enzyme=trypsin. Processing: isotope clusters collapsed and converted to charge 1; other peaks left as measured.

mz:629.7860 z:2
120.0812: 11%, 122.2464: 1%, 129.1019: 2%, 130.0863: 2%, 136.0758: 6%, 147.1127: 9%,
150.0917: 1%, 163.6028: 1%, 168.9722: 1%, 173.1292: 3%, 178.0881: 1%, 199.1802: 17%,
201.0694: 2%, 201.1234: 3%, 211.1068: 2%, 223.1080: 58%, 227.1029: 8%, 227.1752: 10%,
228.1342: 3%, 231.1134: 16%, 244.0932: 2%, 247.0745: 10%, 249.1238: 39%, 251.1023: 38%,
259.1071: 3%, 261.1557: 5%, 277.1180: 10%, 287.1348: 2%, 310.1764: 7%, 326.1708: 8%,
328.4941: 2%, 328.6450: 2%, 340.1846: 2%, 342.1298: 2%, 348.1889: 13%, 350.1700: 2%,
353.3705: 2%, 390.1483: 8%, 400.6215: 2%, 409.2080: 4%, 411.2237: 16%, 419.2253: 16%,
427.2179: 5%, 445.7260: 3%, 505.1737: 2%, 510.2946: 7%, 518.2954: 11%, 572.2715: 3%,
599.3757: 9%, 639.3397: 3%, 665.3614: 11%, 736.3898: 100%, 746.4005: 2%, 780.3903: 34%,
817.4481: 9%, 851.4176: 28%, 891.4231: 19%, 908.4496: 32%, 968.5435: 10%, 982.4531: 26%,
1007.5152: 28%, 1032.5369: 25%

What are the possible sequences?
1) EFMDPEVTYK (confidence 0.99)

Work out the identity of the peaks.
736.3898 (y6), 249.1238 (a2), 851.4176 (y7), 982.4531 (y8), 411.2237 (y3), 120.0812 (F immonium), 277.1180 (b2), 147.1127 (y1), 326.1708 (internal PEV), 390.1483 (b3-H2O), 310.1764 (y2), 510.2946 (y4), 136.0758 (Y immonium), 427.2179 (internal PEVT), 259.1071 (b2-H2O), 639.3397 (y5), 505.1737 (b4-H2O), 129.1019 (y1-H2O), 342.1298 (internal DPE), 130.0863 (y1-NH3)